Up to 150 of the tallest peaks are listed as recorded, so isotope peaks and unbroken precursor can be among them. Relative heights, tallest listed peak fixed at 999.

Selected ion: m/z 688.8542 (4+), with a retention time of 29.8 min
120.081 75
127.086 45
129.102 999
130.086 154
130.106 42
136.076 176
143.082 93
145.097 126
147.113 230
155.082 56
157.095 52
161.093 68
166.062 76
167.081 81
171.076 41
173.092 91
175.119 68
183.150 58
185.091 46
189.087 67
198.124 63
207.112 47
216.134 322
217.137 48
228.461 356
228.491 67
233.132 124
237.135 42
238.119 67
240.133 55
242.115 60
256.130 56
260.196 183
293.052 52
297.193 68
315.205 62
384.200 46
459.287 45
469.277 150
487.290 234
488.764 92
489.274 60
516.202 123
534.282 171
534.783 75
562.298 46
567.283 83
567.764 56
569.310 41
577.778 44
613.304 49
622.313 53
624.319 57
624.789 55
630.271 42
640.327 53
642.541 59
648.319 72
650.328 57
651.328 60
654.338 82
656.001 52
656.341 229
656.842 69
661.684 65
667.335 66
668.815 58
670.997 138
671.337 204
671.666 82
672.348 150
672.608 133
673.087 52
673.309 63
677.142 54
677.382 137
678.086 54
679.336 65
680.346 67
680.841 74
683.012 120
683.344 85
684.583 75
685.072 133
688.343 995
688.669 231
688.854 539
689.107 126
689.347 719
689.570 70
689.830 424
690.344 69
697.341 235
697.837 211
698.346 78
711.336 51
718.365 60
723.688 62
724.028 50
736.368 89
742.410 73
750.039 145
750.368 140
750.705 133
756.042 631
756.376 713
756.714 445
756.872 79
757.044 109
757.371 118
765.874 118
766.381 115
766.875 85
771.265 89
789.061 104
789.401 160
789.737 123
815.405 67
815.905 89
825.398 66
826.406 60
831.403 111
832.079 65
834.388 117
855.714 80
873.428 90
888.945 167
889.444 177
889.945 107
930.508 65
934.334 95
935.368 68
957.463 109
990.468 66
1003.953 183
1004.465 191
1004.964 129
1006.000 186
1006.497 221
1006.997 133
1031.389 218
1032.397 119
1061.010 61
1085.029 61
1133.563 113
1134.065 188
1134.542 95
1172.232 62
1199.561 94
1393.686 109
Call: ATSKVPSAPHFVHPNDHANREAELK [very high, 99%]
Precursor mass error: +1.3 ppm
Bonds covered: 14 of 24
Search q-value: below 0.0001
Source protein: Guanine nucleotide-binding protein-like 3-like protein (GNL3L, Q9NVN8)
Precursor neutral mass: 2751.388 Da
Assignments: 120.08 = imm. F; 129.10 = y1-18; 130.09 = y1-17; 130.11 = y1-18+i; 145.10 = a2; 147.11 = y1; 155.08 = b2-18; 173.09 = b2; 238.12 = int(PSA-18); 242.12 = b3-18; 256.13 = int(PSA); 260.20 = y2; 297.19 = int(SKV-18); 315.21 = int(SKV); 384.20 = int(HFV); 469.28 = b5-18; 487.29 = b5; 488.76 = b10(2+); 534.28 = y9(2+); 534.78 = y9(2+)+i; 562.30 = b11(2+); 654.34 = b7-17; 671.00 = y17(3+); 671.34 = y17(3+)+i; 671.67 = y17(3+)+2i; 688.85 = parent(4+); 689.11 = parent(4+)+i; 697.34 = y12(2+); 697.84 = y12(2+)+i; 723.69 = y19(3+); 724.03 = y19(3+)+i; 742.41 = b8; 756.04 = y20(3+); 756.38 = y20(3+)+i; 756.71 = y20(3+)+2i; 757.04 = y20(3+)+3i; 765.87 = y13(2+); 766.38 = y13(2+)+i; 766.88 = y13(2+)+2i; 789.06 = y21(3+); 789.40 = y21(3+)+i; 789.74 = y21(3+)+2i; 815.41 = y14(2+); 815.91 = y14(2+)+i; 888.95 = y15(2+); 889.44 = y15(2+)+i; 889.95 = y15(2+)+2i; 930.51 = y8; 957.46 = y16(2+); 1006.00 = y17(2+); 1006.50 = y17(2+)+i; 1007.00 = y17(2+)+2i; 1085.03 = y19(2+); 1133.56 = y20(2+); 1134.07 = y20(2+)+i; 1393.69 = y12

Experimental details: Biological source: Homo sapiens. Experimental condition: strain: HEK-293T; material: nuclear extract; extract: mNeonGreen-Trap immunoprecipitation. The protein sample was treated with trypsin for digestion. Spectra from Orbitrap Exploris 480, fragmentation method HCD.